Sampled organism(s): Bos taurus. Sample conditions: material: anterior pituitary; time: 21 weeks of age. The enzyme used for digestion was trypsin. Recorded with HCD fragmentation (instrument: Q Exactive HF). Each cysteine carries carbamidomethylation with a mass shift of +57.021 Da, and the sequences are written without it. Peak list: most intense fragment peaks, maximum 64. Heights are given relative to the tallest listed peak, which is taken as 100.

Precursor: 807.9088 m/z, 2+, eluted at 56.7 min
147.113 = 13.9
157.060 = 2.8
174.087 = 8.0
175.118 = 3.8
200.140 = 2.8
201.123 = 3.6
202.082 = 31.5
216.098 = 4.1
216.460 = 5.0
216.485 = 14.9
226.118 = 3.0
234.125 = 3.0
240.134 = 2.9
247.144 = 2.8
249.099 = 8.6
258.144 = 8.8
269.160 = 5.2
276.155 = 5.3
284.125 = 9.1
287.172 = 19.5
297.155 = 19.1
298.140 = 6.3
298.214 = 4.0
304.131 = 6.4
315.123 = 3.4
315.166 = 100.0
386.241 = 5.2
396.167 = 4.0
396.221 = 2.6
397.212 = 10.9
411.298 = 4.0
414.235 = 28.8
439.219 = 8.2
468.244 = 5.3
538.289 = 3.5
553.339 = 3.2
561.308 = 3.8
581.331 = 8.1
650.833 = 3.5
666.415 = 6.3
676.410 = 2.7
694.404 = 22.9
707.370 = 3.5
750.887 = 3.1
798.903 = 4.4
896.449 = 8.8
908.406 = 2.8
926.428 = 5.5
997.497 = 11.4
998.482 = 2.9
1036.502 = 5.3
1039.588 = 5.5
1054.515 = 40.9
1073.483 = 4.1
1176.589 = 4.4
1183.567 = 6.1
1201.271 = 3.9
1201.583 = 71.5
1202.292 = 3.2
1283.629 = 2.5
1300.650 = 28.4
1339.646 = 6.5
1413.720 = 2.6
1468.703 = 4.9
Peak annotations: y1 147.113, y2 276.155, y3 439.219, y4 538.289, y7 896.449, y8 997.497, y9 1054.515, y10 1201.583, y11 1300.650, y11²⁺ 650.833, y12 1413.720, y12²⁺ 707.370, y13²⁺ 750.887, b2 202.082, b3 315.166, b4 414.235, b5 561.308, b11 1176.589, b13 1468.703, y2-H2O 258.144, y9-H2O 1036.502, y10-H2O 1183.567, y11-NH3 1283.629, b3-H2O 297.155, b3-NH3 298.140, b4-H2O 396.221, b4-NH3 397.212, a2 174.087, a3 287.172, a4 386.241, prec-H2O²⁺ 798.903, internal SL 201.123, internal VF 247.144
Sequence: NSLVFGTSDRVYEK 0.99
Modifications: none; Elemental formula: C71H111N19O24; Theoretical neutral mass: 1613.8049 Da; Explained intensity: 74%; Bond coverage: 11 of 13; Stretches of unproven order: S8-R10